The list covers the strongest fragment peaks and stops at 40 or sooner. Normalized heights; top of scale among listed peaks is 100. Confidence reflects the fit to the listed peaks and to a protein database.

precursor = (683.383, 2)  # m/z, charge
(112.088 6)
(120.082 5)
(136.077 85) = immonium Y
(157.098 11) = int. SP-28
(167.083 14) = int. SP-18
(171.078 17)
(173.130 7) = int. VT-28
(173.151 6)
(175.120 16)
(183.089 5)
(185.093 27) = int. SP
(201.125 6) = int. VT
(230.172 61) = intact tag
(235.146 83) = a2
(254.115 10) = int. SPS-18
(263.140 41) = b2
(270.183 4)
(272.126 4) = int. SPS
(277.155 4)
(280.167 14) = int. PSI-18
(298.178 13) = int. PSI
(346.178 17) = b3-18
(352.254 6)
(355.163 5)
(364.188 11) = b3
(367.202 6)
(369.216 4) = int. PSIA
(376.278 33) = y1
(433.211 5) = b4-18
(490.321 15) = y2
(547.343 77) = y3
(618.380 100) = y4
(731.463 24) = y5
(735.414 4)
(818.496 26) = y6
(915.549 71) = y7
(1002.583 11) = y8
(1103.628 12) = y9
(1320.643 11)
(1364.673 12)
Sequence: YVTSPSIAGNK[TMT6plex] (very high, 99%)
Matched intensity: 88%
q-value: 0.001
Protein: Thiol:disulfide interchange protein (H16_A0161, Q0KFA8)
Position in protein: 182-192

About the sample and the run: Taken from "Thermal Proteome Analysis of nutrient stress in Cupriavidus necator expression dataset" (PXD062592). Derived from Cupriavidus necator H16. The study examines how Cupriavidus necator H16 responds to nitrogen limitation, which induces PHA bioplastic production. Cells were grown 48 h in minimal gluconate medium with full or limited ammonium. They were compared by expression proteomics and by TMT-labelled thermal proteome profiling of intact cells across a heat gradient. The digestion used trypsin. The instrument in this experiment was Q Exactive. The peak lists were processed by MaxQuant, which moves fragments of known charge to their 1+ m/z.